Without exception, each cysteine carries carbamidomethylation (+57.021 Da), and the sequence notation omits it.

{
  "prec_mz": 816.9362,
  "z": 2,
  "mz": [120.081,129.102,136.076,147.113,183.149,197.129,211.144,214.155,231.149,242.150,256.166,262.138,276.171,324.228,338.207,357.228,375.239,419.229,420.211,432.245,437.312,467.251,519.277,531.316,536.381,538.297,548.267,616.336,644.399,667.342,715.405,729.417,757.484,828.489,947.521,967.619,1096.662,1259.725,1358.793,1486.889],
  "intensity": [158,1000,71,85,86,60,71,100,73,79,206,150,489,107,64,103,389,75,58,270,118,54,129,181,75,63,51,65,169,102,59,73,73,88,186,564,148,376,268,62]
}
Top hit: QLIEAMPFAIVGSEK (fairly high)
Molecular formula: C74H121N17O22S | Error: -0.9 ppm | Share of listed intensity explained: 29% | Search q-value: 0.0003 | Protein: Cell division control protein 12 (CDC12, P32468) | Taxon: Saccharomyces cerevisiae
Assigned peaks:
147.113: y(1)
420.211: y(4)
519.277: y(5)
947.521: y(9)
242.150: b(2)
129.102: y(1)-H2O
338.207: b(3)-NH3
467.251: b(4)-NH3
214.155: a(2)
120.081: imm F

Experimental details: Species in the dataset: Chlamydomonas reinhardtii and Saccharomyces cerevisiae. Sample details: material: cell lysate; medium: full medium with 2% glucose; extract: GFP-Trap co-immunoprecipitation, on-bead tryptic digest. Cleavage enzyme: trypsin. Acquisition was done on Q Exactive HF. These are deconvoluted peaks, so an ion of higher charge, the precursor included, can appear at its 1+ m/z.